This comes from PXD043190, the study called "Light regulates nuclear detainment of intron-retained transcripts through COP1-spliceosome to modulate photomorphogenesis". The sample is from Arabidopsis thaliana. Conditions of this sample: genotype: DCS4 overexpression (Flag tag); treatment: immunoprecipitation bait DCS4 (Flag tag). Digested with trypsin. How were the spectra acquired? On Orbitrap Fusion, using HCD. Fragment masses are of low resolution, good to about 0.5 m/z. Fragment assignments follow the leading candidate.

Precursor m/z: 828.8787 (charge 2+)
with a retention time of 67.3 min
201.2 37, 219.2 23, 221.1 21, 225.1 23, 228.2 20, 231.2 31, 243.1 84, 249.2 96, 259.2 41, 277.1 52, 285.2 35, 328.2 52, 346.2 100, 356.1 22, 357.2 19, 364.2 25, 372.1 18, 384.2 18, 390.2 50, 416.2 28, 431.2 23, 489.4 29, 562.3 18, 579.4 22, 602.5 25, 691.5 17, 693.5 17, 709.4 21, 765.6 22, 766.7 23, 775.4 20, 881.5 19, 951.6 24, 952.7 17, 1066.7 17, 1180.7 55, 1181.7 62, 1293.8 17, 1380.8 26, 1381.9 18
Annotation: 225.1 -> y2-H2O, 243.1 -> y2, 249.2 -> a2, 259.2 -> b2-H2O, 277.1 -> b2, 346.2 -> b3-H2O, 364.2 -> b3, 390.2 -> y3, 489.4 -> y4, 602.5 -> y5, 765.6 -> y6, 951.6 -> y8, 952.7 -> y8 isotope, 1066.7 -> y9, 1180.7 -> y10, 1293.8 -> y11, 1380.8 -> y12, 1381.9 -> y12 isotope
First choice: EFSINDADYIVFHS
Match probability: 99%
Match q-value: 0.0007 | Observed mass: 1655.743 Da | Residues the ladder does not order: E1-F2, A7-D8, H13-S14